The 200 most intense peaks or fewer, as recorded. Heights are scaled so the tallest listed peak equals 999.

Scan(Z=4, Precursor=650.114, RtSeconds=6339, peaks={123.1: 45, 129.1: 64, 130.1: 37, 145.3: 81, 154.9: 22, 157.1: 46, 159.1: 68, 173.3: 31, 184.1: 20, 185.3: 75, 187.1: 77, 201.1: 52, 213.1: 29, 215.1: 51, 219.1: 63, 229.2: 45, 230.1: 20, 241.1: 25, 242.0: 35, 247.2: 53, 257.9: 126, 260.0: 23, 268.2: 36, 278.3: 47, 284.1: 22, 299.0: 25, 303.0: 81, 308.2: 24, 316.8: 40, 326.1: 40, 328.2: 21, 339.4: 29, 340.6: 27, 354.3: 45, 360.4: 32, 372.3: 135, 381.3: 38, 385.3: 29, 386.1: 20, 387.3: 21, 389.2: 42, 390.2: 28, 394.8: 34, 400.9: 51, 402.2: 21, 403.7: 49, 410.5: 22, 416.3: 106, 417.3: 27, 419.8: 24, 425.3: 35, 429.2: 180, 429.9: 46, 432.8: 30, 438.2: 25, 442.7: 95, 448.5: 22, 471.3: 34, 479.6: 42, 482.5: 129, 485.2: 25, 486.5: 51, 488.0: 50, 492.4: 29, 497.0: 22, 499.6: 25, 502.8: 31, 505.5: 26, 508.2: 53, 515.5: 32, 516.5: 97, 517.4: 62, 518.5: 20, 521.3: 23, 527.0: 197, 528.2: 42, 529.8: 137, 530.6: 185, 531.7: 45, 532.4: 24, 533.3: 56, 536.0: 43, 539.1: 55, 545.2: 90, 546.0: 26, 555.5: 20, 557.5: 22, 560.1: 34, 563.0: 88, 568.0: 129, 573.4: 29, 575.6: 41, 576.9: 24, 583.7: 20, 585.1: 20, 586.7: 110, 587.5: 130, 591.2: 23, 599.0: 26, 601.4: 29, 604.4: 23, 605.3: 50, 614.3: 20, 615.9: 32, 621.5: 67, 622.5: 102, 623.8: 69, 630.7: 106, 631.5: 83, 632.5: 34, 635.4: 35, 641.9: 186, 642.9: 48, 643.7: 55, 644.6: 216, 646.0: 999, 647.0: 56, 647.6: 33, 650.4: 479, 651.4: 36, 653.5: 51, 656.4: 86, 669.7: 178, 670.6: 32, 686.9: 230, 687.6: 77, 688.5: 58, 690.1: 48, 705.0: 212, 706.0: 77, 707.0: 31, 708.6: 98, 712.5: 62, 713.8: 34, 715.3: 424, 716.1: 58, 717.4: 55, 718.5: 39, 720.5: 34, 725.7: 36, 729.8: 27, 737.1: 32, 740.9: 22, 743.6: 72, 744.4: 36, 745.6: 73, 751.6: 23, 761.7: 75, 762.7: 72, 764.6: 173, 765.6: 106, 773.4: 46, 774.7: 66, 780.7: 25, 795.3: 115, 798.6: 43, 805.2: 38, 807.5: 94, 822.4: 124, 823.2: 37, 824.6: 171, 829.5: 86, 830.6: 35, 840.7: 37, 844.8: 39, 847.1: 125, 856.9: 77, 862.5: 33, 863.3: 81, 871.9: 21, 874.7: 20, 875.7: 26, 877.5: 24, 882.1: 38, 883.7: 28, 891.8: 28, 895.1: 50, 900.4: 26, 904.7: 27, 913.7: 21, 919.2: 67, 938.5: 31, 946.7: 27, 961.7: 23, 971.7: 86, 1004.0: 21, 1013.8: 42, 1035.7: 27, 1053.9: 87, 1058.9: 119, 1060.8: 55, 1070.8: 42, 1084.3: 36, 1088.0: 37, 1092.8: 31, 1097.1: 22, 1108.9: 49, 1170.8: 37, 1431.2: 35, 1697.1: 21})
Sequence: QTLRPEVMDVGEALSDLTLLLKR
Certainty: 99%
Other candidates: none
Formula: C113H197N31O36S; Bonds covered: 11 of 22; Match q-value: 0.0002; Neutral mass: 2596.427 Da
Labelled peaks: precursor-H2O⁴⁺ (646.0); y13²⁺ (715.3); y12²⁺ (686.9); b13-H2O²⁺ (705.0); y7²⁺ (429.2); b12-H2O²⁺ (669.7); y14²⁺ (764.6); b7 (824.6); b4-NH3 (482.5); y15²⁺ (822.4); y9 (1058.9); y3 (416.3); b6-NH3 (708.6); b7-NH3 (807.5); y8 (971.7); y6 (743.6); b9 (1070.8); y6 iso1 (744.4); y3 iso1 (417.3); b4 (499.6)

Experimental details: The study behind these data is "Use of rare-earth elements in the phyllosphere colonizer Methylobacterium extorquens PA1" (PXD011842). Species sampled: Methylorubrum extorquens PA1. Sample details: strain: PA1; material: bacterial cells. Digestion enzyme: trypsin. Peptides were fragmented with HCD and the spectra were recorded on Orbitrap Fusion. Fragment m/z values are accurate only to about 0.5.